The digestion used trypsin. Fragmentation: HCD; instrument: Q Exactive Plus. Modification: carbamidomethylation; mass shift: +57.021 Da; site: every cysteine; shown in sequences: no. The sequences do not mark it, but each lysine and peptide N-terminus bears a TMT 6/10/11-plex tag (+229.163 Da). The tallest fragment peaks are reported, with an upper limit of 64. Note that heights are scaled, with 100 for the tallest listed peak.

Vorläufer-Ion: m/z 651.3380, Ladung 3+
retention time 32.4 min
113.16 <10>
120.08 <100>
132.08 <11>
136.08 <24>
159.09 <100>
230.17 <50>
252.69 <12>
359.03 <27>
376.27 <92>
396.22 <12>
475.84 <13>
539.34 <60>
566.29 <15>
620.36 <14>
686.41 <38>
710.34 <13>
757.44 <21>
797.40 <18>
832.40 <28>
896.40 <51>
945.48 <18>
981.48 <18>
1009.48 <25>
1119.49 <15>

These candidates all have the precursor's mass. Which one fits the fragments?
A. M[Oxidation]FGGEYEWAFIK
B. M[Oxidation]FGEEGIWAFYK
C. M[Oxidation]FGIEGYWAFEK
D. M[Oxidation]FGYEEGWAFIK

B
Count the b and y ions that match: 1 for A, 7 for B, 1 for C and 1 for D.

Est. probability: 99%
Ions assigned:
ion	m/z
immonium W	159.09
immonium F	120.08
y1	376.27
y2	539.34
b6	896.40
tag ion	230.17
y3	686.41
b6-CH4SO	832.40
b7	1009.48
immonium Y	136.08
y4	757.44
a7	981.48
b7-CH4SO	945.48
b4	710.34